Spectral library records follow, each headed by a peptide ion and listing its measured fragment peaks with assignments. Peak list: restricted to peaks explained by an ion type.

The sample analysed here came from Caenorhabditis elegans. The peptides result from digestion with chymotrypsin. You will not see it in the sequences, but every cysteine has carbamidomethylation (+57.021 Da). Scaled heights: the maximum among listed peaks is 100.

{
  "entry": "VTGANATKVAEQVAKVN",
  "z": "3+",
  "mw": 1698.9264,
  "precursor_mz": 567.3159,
  "msms": [[159.076, 27, "int. TG"], [173.129, 100, "a2"], [183.113, 20, "b2-H2O"], [186.088, 15, "int. AN"], [200.140, 64, "int. AK"], [230.114, 15, "int. TGA"], [230.150, 18, "a3"], [232.130, 22, "y2"], [240.134, 39, "b3-H2O"], [243.109, 21, "int. GAN"], [299.208, 22, "int. KVA"], [329.146, 18, "int. AEQ"], [360.225, 53, "y3"], [398.276, 17, "int. VAKV"], [428.215, 20, "int. VAEQ"], [431.262, 65, "y4"], [530.331, 25, "y5"], [641.362, 15, "y6-NH3"], [658.387, 14, "y6"], [858.468, 29, "y8"], [957.533, 24, "y9"], [1085.629, 18, "y10"], [1170.611, 14, "b12"], [1186.677, 20, "y11"], [1257.717, 14, "y12"], [1371.759, 19, "y13"], [1425.780, 19, "y14-NH3"], [1499.817, 27, "y15"], [1600.865, 17, "y16"]]
}
Confidence: near certain, 99%

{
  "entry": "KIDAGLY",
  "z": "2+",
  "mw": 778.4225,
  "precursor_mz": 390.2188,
  "msms": [[86.097, 21, "immonium L/I"], [136.076, 100, "immonium Y"], [182.082, 93, "y1"], [187.072, 8, "int. DA"], [214.192, 16, "a2"], [224.176, 4, "b2-H2O"], [229.119, 3, "int. ID"], [242.187, 3, "b2"], [244.093, 32, "int. DAG"], [339.203, 6, "b3-H2O"], [357.178, 13, "int. IDAG"], [357.214, 7, "b3"], [400.256, 3, "a4"], [428.251, 4, "b4"], [457.278, 19, "a5"], [467.262, 4, "b5-H2O"], [485.273, 14, "b5"], [570.362, 17, "a6"], [598.357, 5, "b6"]]
}
Confidence: near certain, 99%